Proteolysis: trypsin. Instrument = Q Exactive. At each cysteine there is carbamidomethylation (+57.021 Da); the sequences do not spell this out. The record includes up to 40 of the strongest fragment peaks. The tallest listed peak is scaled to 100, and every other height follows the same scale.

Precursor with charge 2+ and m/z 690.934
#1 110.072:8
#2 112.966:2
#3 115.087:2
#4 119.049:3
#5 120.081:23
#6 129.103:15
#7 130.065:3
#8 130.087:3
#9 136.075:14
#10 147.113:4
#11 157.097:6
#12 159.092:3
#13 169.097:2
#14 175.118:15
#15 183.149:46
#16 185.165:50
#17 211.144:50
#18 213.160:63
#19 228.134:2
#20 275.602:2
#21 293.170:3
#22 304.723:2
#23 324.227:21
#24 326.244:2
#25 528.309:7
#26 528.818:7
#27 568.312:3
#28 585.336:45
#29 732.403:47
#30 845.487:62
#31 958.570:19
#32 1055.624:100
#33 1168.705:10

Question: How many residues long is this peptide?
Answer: It has 12 residues.

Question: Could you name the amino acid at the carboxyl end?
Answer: Arginine (R)

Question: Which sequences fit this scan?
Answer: VILPIIFPALER (confidence 99%)

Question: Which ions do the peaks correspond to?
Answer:
F immonium	120.081
internal PA	169.097
y1	175.118
internal LP-CO	183.149
a2	185.165
internal LP	211.144
b2	213.160
internal ILP	324.227
b3	326.244
y5-NH3	568.312
y5	585.336
y6	732.403
y7	845.487
y8	958.570
y9	1055.624
y10	1168.705

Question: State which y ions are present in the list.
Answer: y1, y5, y6, y7, y8, y9 and y10.

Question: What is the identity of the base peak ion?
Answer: The signal at m/z 1055.624 is annotated y9: the last 9 residues (PIIFPALER), charge 1+.

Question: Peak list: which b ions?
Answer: b2 and b3.

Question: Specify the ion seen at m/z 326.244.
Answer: The peak at m/z 326.244 comes from b3, that is, the first 3 residues (VIL), charge 1+.